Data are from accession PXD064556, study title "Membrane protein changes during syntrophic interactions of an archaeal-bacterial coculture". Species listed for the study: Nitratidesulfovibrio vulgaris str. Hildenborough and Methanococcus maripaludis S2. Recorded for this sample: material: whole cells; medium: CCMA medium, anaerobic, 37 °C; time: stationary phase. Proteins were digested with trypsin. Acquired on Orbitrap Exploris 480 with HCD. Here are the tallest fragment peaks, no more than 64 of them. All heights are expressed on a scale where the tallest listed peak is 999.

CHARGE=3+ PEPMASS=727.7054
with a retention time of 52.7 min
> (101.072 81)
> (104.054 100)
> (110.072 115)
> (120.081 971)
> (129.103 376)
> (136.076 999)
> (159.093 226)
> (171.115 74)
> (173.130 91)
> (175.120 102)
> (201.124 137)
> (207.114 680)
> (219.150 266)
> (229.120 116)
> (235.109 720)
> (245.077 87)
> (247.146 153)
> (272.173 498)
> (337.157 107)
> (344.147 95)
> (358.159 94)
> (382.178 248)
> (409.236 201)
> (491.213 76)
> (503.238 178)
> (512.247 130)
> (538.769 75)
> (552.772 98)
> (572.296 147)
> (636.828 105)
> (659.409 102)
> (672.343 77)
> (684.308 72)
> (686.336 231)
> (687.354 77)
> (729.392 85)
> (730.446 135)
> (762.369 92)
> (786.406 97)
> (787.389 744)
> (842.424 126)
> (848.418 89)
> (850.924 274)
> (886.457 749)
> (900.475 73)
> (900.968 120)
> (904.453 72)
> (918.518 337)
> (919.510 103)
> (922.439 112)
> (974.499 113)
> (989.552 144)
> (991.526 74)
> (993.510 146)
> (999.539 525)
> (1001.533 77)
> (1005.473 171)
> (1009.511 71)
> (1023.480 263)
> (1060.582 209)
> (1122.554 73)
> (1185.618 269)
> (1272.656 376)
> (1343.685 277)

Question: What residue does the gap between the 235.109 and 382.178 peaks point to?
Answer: The separation is 147.069, consistent with phenylalanine (F) at residue mass 147.068.

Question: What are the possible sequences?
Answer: YAFVEDLASWLVTNYHPR 0.99

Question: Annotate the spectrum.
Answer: y1 at 175.12, y2 at 272.17, y3 at 409.24, y4 at 572.30, y5 at 686.34, y6 at 787.39, y7 at 886.46, y8 at 999.54, y9 at 1185.62, y10 at 1272.66, y10^2 at 636.83, y11 at 1343.69, y11^2 at 672.34, y13^2 at 786.41, y14^2 at 850.92, y17^2 at 1009.51, b2 at 235.11, b3 at 382.18, y14-17^2 at 842.42, a2 at 207.11, int(VT-28) at 173.13, int(VT) at 201.12, int(FV-28) at 219.15, int(VE) at 229.12, int(ED) at 245.08, int(FV) at 247.15, int(VED) at 344.15, int(EDL) at 358.16, int(FVED) at 491.21, imm(H) at 110.07, imm(F) at 120.08, imm(Y) at 136.08, imm(W) at 159.09